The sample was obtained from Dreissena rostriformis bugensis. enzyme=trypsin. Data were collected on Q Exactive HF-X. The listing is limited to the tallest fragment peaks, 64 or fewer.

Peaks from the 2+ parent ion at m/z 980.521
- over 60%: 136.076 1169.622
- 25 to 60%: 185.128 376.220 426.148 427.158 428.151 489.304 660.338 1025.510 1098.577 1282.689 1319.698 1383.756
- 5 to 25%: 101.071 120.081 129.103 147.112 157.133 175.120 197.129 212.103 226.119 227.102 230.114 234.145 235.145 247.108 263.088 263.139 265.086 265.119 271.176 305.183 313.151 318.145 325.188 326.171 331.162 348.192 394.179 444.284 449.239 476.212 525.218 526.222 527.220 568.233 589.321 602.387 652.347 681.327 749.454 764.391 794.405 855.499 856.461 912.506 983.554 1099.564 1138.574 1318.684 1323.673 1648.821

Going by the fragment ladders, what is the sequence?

At charge 2+, a precursor m/z of 980.521 gives a neutral mass of 1959.027 Da.

Reading the y ions from the C-terminus, with water plus a proton (19.018) as the start:
y1 147.112: +128.094 = K
y3 305.183: +158.071 = a gap, perhaps A + S, or G + T
y4 376.220: +71.037 = A
y5 489.304: +113.084 = L/I
y6 602.387: +113.083 = L/I
y7 749.454: +147.067 = F
y9 983.554: +234.100 = a gap, perhaps A + Y, or F + S, or H + P
y10 1098.577: +115.023 = D
y11 1169.622: +71.045 = A
y12 1282.689: +113.067 = L/I
y13 1383.756: +101.067 = T
What remains between the final y ion and the whole peptide (MH+)? 576.28 = an open gap

b ladder from the N-terminus, baseline proton = 1.007:
b2 185.128: +184.121 = a gap, perhaps A + L/I
b3 348.192: +163.064 = Y
b4 449.239: +101.047 = T

Given the precursor mass, the b ion at 449.239 and the y ion at 1383.756 break bonds that are 128.05 apart: Q

Reading, N- to C-terminus: {184.121}YTQTLAD{234.100}FLLA{158.071}K (unresolved stretches are given as masses). Leu and Ile weigh the same, so both are written L.

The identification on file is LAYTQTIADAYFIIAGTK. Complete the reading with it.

184.121 Da is LA, whose residues add up to 184.121.
234.100 Da is AY, whose residues add up to 234.100.
158.071 Da is GT, whose residues add up to 158.069.
The peptide's calculated mass is 1959.035 Da.

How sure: 0.99
Interpreted peaks: imm(Q) = 101.071; imm(F) = 120.081; y1-H2O = 129.103; imm(Y) = 136.076; y1 = 147.112; a2 = 157.133; b2 = 185.128; int TQ-H2O = 212.103; int TQ = 230.114; int YT-H2O = 247.108; int YT = 265.119; y3 = 305.183; int TQT-H2O = 313.151; int TQT = 331.162; b3 = 348.192; y4 = 376.220; b4 = 449.239; y5 = 489.304; y6 = 602.387; b6-H2O = 660.338; y7 = 749.454; y9 = 983.554; y10 = 1098.577; y11 = 1169.622; y12 = 1282.689; y13 = 1383.756